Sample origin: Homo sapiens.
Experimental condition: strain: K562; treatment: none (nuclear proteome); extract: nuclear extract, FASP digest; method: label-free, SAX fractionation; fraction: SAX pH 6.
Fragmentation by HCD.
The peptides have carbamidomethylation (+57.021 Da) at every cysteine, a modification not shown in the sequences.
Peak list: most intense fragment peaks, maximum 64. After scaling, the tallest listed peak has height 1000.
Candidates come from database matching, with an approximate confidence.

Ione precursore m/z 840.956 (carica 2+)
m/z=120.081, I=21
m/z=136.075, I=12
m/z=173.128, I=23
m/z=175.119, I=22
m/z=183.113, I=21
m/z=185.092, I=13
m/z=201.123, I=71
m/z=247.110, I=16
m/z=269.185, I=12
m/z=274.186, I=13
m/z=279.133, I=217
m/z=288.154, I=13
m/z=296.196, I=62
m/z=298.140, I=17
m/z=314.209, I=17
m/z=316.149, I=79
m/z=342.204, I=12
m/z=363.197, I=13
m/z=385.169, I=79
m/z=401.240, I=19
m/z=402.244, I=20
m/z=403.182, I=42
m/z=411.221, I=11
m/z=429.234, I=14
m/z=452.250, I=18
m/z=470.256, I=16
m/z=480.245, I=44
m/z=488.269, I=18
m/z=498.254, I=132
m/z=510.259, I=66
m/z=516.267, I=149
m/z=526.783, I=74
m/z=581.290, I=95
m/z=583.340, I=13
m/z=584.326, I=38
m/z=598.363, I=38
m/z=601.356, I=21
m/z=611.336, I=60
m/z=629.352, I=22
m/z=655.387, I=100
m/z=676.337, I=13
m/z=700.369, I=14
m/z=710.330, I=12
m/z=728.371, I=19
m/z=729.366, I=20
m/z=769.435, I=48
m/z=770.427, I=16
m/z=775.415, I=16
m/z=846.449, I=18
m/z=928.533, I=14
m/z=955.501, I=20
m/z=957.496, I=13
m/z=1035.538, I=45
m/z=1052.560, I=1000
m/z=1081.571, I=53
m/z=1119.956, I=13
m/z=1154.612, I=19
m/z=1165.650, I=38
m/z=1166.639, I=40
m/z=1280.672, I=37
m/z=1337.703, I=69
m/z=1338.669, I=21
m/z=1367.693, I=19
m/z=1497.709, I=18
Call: LSLSDIPWNGPVGAVR (prob. 99%)
Matched intensity: 68%
From protein: Polyribonucleotide nucleotidyltransferase 1, mitochondrial (PNPT1, Q8TCS8)
Protein's organism: Homo sapiens
Neutral mass: 1679.897 Da
Interpreted peaks: 173.13 (a2) | 175.12 (y1) | 183.11 (b2-H2O) | 201.12 (b2) | 274.19 (y2) | 288.15 (internal SLS) | 296.20 (b3-H2O) | 298.14 (internal LSD-H2O) | 314.21 (b3) | 316.15 (internal LSD) | 401.24 (b4) | 402.24 (y4) | 403.18 (internal SLSD) | 429.23 (internal LSDI) | 488.27 (a5) | 498.25 (b5-H2O) | 516.27 (b5) | 526.78 (y10²⁺) | 598.36 (y6) | 601.36 (a6) | 611.34 (b6-H2O) | 629.35 (b6) | 655.39 (y7) | 769.44 (y8) | 775.42 (y15-H2O²⁺) | 955.50 (y9) | 1035.54 (y10-NH3) | 1052.56 (y10) | 1165.65 (y11) | 1280.67 (y12) | 1367.69 (y13)